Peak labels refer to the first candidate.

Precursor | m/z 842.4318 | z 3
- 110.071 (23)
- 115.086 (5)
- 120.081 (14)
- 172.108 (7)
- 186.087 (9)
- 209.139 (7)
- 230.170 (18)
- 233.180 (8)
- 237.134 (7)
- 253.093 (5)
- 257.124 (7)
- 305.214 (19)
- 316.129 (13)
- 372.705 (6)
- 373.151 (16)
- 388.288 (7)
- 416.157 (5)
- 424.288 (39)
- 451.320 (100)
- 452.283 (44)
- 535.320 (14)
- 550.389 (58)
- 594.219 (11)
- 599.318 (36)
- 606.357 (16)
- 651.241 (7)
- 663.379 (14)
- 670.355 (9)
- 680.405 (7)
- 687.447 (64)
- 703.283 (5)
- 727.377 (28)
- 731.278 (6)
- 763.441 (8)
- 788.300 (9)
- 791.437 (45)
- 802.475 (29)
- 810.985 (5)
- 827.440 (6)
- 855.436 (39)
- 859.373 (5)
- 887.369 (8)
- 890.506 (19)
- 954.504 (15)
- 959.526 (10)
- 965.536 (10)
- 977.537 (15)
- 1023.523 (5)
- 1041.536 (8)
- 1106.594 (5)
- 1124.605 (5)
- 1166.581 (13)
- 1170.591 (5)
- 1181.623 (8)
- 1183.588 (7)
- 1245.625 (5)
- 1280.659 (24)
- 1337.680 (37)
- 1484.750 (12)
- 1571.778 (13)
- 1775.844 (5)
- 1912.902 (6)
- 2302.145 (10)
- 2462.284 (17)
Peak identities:
y1+ 451.320
y2+ 550.389
y3+ 687.447
y4+ 802.475
y5+ 965.536
y7+ 1280.659
y8+ 1337.680
y9+ 1484.750
y10+ 1571.778
b1+ 452.283
b2+ 599.318
b3+ 670.355
b4+ 727.377
b5+ 855.436
b6+ 954.504
b7+ 1041.536
b9+ 1245.625
y6-NH3+ 1166.581
b2-CH4SO+ 535.320
b3-CH4SO+ 606.357
b4-CH4SO+ 663.379
b5-CH4SO+ 791.437
b6-CH4SO+ 890.506
b7-CH4SO+ 977.537
b7-H2O+ 1023.523
b8-CH4SO+ 1124.605
b8-H2O+ 1170.591
b9-CH4SO+ 1181.623
a1+ 424.288
a5+ 827.440
GQ internal 186.087
HV-CO internal 209.139
HV internal 237.134
DH internal 253.093
AGQ internal 257.124
PW(+31.99) internal 316.129
GPW(+31.99) internal 373.151
YDH internal 416.157
PW(+31.99)YD internal 594.219
PW(+31.99)YDH internal 731.278
imm(H) 110.071
imm(F) 120.081
intact tag 305.214
Leading candidate: (+304.21)-FM(+15.99)AGQVSFGPW(+31.99)YDHVK(+304.21)
Reliability: 90%
PTMs: a TMTpro tag on the N-terminus, oxidation on M2, dioxidation on W11 and a TMTpro tag on K16 | Theoretical neutral mass: 2524.2706 Da | Precursor mass error: +1.2 ppm | Explained intensity: 84% | Cleavages seen: 14 of 15 | Protein: Sulfotransferase 1 family member D1 (Sult1d1, Q3UZZ6) | Position in protein: 162-177 | Taxon: Mus musculus | Order taken from the database: P10-W11

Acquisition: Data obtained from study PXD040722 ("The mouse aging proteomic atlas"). Origin (species): Mus musculus. Sample details: strain: C57BL/6J; genotype: wild type; mixed in run: ages 6, 15, 24 and 30 months. The proteins underwent trypsin digestion. Instrument used: Orbitrap Fusion Lumos.